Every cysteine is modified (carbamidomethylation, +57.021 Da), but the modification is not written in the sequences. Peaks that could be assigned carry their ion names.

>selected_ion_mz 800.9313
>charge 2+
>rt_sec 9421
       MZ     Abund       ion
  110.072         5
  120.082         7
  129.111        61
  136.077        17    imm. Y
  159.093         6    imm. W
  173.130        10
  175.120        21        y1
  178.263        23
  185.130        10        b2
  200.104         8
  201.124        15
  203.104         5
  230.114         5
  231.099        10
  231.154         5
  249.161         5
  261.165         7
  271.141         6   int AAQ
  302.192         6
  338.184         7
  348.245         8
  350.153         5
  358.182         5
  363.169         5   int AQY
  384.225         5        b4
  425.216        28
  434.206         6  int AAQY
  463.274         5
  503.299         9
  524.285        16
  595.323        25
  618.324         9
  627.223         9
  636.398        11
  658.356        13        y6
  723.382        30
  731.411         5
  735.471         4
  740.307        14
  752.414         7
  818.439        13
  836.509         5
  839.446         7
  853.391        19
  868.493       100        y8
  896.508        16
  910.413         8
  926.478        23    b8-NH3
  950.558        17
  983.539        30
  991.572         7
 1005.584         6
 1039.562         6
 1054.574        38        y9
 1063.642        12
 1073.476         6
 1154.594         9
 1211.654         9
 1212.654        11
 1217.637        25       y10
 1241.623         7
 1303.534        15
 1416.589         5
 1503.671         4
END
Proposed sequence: IAAQYWPLPELSGR
Est. probability: 0.90
Chemical formula: C75H113N19O20
Theoretical neutral mass: 1599.8409 Da
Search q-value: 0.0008
Organism: Rhizobium etli
Precursor neutral mass: 1599.848 Da
Order not fixed by the main ion series: I1-A2, A3-Q4, P7-L8, P9-G13

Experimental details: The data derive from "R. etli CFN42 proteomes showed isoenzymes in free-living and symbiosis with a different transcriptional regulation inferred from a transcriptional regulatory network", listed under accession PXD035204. Sample: Rhizobium etli CFN 42. The proteins underwent trypsin digestion. These are HCD spectra acquired on LTQ.